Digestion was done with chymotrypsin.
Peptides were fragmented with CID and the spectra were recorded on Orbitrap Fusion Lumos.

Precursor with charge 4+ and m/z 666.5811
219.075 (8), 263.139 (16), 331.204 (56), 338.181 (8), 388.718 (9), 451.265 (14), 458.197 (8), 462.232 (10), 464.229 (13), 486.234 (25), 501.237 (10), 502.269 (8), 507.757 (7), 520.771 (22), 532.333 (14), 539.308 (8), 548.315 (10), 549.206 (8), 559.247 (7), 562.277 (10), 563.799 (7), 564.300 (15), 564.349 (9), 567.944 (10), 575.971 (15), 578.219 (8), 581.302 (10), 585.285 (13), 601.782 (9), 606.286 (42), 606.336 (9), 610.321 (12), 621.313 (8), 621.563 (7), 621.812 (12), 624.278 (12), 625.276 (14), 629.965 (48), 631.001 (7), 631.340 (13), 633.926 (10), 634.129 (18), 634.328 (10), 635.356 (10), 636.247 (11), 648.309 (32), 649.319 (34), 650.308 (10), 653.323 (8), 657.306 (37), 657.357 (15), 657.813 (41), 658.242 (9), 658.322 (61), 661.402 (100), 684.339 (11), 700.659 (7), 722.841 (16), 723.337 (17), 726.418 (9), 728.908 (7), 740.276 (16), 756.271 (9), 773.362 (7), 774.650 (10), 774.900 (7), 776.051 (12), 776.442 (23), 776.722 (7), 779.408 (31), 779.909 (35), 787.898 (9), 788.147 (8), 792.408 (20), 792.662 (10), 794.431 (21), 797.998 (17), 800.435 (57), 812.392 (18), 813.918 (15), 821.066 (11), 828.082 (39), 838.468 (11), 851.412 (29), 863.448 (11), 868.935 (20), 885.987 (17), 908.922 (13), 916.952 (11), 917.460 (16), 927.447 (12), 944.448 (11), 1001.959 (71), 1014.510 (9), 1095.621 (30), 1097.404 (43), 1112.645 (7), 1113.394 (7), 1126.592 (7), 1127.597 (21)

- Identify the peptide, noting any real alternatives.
  GREEAAEALIEQM(ox)TRDADPIIRY (0.99)

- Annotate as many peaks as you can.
  338.181 is y2; 451.265 is y3; 564.349 is y4; 661.402 is y5; 331.204 is y5++; 388.718 is y6++; 610.321 is y10++; 812.392 is y13++; 868.935 is y14++; 927.447 is b9; 464.229 is b9++; 520.771 is b10++; 649.319 is b12++; 722.841 is b13++; 773.362 is b14++; 851.412 is b15++; 567.944 is b15+++; 908.922 is b16++; 606.286 is b16+++; 944.448 is b17++; 629.965 is b17+++; 1001.959 is b18++; 700.659 is b19+++; 776.051 is b21+++; 828.082 is b22+++; 458.197 is int(RDAD); 723.337 is b13++ isotope

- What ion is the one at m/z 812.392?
  Identity of m/z 812.392: y13++ - the last 13 residues (EQMTRDADPIIRY), charge 2+.